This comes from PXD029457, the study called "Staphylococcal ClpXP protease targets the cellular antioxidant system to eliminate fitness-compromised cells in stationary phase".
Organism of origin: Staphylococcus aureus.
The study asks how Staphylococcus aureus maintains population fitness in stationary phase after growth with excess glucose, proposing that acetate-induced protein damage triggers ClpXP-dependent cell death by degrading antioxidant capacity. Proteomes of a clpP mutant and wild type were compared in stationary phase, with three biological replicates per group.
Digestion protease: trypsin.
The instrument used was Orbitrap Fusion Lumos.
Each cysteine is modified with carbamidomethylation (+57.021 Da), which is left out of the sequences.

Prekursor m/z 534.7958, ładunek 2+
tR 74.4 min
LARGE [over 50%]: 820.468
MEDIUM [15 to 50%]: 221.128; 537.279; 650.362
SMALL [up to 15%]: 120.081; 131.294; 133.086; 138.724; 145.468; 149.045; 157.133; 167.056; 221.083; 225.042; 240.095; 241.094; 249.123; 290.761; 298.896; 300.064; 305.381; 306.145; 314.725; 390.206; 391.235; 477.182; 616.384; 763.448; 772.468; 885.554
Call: TFGLIFSQR
Chance of being right: 0.99
Monoisotopic mass: 1067.5764 Da
Error: +0.6 ppm
Cleavages seen: 5 of 8
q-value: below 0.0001
Protein match: Adenylosuccinate lyase (purB, Q99SX9)
Location: 348-356
Protein's organism: Staphylococcus aureus
Precursor neutral mass: 1067.577 Da
Order not fixed by the main ion series: T1-F2, S7-R9
Explained peaks: 120.081 [Imm-F], 221.128 [a_2], 249.123 [b_2], 306.145 [b_3], 390.206 [y_3], 537.279 [y_4], 650.362 [y_5], 763.448 [y_6], 820.468 [y_7]